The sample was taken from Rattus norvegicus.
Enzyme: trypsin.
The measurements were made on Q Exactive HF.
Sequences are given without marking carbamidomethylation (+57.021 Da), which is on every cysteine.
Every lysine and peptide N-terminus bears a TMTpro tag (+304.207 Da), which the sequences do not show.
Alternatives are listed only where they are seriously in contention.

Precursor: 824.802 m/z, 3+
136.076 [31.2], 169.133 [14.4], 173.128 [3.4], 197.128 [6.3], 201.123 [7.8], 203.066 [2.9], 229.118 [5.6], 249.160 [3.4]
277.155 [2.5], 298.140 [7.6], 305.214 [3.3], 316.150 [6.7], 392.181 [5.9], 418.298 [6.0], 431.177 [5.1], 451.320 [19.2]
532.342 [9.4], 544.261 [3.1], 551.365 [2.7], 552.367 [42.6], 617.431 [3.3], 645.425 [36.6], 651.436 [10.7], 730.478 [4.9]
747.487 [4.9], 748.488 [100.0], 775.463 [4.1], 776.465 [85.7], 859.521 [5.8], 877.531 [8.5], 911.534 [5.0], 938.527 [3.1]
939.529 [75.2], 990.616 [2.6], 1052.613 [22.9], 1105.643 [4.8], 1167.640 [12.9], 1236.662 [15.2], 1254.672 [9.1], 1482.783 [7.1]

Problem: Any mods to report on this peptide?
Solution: Modifications to report: none.

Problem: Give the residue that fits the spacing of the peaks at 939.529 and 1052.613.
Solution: It works out to 113.084, which fits leucine or isoleucine (L/I) (residue mass 113.084).

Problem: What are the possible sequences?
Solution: LNLMYIDSIDLEPVTK
Confidence: 99%

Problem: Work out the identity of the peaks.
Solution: y1 = 451.320; y2 = 552.367; y3 = 651.436; y4 = 748.488; y5 = 877.531; y6 = 990.616; y7 = 1105.643; b1 = 418.298; b2 = 532.342; b3 = 645.425; b4 = 776.465; b5 = 939.529; b6 = 1052.613; b7 = 1167.640; b8 = 1254.672; b10 = 1482.783; y4-H2O = 730.478; y5-H2O = 859.521; b8-H2O = 1236.662; a3 = 617.431; a5 = 911.534; int. PV-CO = 169.133; int. SI-CO = 173.128; int. PV = 197.128; int. SI = 201.123; int. DS = 203.066; int. ID = 229.118; int. YI-CO = 249.160; int. YI = 277.155; int. IDS-H2O = 298.140; int. IDS = 316.150; int. YID = 392.181; int. DSID = 431.177; imm. Y = 136.076; tag ion = 305.214

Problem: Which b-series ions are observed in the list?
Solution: b1, b2, b3, b4, b5, b6, b7, b8 and b10.

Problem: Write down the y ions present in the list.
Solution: y1, y2, y3, y4, y5, y6 and y7.